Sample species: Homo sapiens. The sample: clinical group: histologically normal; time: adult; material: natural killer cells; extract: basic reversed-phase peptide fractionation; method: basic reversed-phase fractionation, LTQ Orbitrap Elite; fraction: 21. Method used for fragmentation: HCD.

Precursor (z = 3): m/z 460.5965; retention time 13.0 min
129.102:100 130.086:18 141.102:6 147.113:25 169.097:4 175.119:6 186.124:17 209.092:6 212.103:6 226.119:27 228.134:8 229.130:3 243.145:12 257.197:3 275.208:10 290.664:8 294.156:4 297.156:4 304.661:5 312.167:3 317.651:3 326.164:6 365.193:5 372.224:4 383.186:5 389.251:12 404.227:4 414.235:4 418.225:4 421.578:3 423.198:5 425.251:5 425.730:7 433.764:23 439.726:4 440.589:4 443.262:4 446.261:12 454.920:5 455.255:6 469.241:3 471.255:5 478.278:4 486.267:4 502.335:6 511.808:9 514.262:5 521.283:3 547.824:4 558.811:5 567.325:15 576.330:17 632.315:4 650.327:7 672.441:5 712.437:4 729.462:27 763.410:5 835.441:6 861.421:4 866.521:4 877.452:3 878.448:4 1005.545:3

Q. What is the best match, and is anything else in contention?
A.
  [+43.0058]-GKEGVHGGLINKK [99%]

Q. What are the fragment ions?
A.
  147.113 y1
  275.208 y2
  389.251 y3
  502.335 y4
  672.441 y6
  729.462 y7
  866.521 y8
  433.764 y8^2
  511.808 y10^2
  576.330 y11^2
  229.130 b2
  514.262 b5
  326.164 b6^2
  383.186 b8^2
  878.448 b9
  439.726 b9^2
  129.102 y1-18
  130.086 y1-17
  257.197 y2-18
  372.224 y3-17
  712.437 y7-17
  425.251 y8-17^2
  567.325 y11-18^2
  212.103 b2-17
  317.651 b6-17^2
  861.421 b9-17
  486.267 a5
  454.920 parent-17^3
  228.134 IN internal
  243.145 NK internal
  294.156 GVH internal
  365.193 HGGL internal
  414.235 KEGV internal
  423.198 EGVH internal
  455.255 parent-17^3 isotope

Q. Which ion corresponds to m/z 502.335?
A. m/z 502.335 is due to y4, that is, the last 4 residues (INKK), charge 1+.

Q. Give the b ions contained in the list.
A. b2, b5, b6, b8 and b9.